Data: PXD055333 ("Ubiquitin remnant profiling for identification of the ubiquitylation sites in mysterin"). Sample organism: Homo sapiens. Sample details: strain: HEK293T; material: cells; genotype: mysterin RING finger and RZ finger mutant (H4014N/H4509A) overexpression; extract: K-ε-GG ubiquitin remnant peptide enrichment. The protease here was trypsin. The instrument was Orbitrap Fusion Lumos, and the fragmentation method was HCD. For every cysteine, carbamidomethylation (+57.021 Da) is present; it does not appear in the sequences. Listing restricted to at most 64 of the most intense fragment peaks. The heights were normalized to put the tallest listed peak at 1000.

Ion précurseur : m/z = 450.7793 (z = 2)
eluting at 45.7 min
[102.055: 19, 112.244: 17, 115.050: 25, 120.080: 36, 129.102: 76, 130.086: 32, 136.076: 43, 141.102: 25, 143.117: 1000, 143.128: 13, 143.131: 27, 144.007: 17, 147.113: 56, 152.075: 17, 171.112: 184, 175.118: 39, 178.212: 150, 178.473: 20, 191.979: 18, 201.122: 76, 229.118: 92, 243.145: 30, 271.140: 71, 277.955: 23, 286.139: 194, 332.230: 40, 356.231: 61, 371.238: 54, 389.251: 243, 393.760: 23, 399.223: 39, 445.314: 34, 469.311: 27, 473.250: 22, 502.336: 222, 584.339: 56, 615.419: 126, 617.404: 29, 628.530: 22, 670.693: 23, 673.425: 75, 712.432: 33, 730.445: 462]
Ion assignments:
y1: 147.113
y2: 389.251
y3: 502.336
y4: 615.419
y5: 730.445
b2: 171.112
b3: 286.139
b4: 399.223
y1-H2O: 129.102
y1-NH3: 130.086
y2-H2O: 371.238
y5-H2O: 712.432
a2: 143.117
ID-CO internal: 201.122
ID internal: 229.118
LK[GG] internal: 356.231
LLK[GG] internal: 469.311
DLLK[GG] internal: 584.339
Proposed peptides:
1. GIDLLK[GG]K, probability 95%
Theoretical neutral mass: 899.5440 Da
Backbone bonds with an ion: 5 of 6
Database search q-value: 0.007
Order taken from the database: G1-I2